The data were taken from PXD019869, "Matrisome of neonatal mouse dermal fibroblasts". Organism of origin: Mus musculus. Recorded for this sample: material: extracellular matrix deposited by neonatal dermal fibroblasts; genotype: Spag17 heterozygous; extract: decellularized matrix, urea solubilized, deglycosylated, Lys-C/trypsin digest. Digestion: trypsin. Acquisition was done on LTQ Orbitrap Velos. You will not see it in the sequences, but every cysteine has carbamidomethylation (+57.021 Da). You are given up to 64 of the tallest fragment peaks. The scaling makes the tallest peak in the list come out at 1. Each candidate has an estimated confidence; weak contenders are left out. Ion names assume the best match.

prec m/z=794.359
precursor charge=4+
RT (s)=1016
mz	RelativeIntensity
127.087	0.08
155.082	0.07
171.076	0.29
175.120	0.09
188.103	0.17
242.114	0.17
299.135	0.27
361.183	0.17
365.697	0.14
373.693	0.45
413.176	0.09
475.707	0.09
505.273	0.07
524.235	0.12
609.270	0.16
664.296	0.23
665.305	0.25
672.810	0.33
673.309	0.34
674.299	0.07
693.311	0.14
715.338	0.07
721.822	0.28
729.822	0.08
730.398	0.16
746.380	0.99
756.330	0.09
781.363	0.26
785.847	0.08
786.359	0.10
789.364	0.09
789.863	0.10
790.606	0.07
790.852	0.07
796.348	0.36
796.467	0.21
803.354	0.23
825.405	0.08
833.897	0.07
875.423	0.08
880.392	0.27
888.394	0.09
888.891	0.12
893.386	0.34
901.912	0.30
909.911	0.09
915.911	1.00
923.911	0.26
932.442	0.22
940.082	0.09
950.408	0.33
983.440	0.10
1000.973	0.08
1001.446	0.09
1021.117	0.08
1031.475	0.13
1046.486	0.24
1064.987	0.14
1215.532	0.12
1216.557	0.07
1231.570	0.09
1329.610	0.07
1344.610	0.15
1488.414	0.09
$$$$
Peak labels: none
Interpretation: unidentified
Precursor neutral mass: 3173.407 Da